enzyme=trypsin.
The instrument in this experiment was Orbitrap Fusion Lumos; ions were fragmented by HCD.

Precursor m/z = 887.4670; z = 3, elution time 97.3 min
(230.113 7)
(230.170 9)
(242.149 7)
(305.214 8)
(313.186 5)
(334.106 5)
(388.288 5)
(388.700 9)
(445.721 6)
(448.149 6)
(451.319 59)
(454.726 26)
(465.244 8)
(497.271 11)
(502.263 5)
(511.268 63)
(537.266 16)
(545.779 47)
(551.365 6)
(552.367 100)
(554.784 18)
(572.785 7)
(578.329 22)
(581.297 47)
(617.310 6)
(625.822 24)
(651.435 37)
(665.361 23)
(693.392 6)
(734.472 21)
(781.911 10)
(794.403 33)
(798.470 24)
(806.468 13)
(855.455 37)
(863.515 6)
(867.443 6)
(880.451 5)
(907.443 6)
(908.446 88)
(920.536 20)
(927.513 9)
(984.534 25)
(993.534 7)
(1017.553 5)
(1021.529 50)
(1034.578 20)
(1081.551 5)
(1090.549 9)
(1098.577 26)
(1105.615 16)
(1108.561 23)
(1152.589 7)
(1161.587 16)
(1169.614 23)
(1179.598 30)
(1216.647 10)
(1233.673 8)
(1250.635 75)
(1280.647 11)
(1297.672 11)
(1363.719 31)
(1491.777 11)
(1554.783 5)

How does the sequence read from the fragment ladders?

Taking the precursor at m/z 887.4670 with its charge of 3+, we get a neutral mass of 2659.379 Da.

y series, read from the C-terminus, beginning at water plus a proton (19.018):
y1 451.319: +432.301 = K(+304.21)
y2 552.367: +101.048 = T
y3 651.435: +99.068 = V
y4 798.470: +147.035 = M(+15.99)
y5 927.513: +129.043 = E
y6 984.534: +57.021 = G
y7 1098.577: +114.043 = N
y8 1169.614: +71.037 = A
y9 1297.672: +128.058 = Q
The last y ion falls 1362.71 short of MH+, which corresponds to a gap that this step does not resolve

b series, reading in from the N-terminus, initial value a proton (1.007):
b1 465.244: +464.237 = C(+57.02) with the terminal +304.21
b2 578.329: +113.085 = L/I
b3 665.361: +87.032 = S
b4 794.403: +129.042 = E
b5 908.446: +114.043 = N
b6 1021.529: +113.083 = L/I
b7 1108.561: +87.032 = S
b8 1179.598: +71.037 = A
b9 1250.635: +71.037 = A
b10 1363.719: +113.084 = L/I
b11 1491.777: +128.058 = Q

The match is the peptide (tmtpro)-C(cam)LSENISAAIQANGEM(ox)VTK(tmtpro). Its calculated mass is 2659.381 Da. Caveat: nothing in these steps tells L from I.

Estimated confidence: 99%
Marked peaks: 451.319 (y1+), 552.367 (y2+), 651.435 (y3+), 798.470 (y4+), 927.513 (y5+), 984.534 (y6+), 1098.577 (y7+), 1169.614 (y8+), 1297.672 (y9+), 465.244 (b1+), 578.329 (b2+), 665.361 (b3+), 794.403 (b4+), 908.446 (b5+), 1021.529 (b6+), 1108.561 (b7+), 1179.598 (b8+), 1250.635 (b9+), 1363.719 (b10+), 1491.777 (b11+), 734.472 (y4-CH4SO+), 863.515 (y5-CH4SO+), 920.536 (y6-CH4SO+), 1034.578 (y7-CH4SO+), 1081.551 (y7-NH3+), 1105.615 (y8-CH4SO+), 1152.589 (y8-NH3+), 1233.673 (y9-CH4SO+), 1280.647 (y9-NH3+), 1090.549 (b7-H2O+), 1161.587 (b8-H2O+), 880.451 (a5+), 993.534 (a6+), 230.113 (int SAA), 242.149 (int IQ), 313.186 (int AIQ), 334.106 (int GEM(ox)), 448.149 (int NGEM(ox)), 305.214 (tag ion)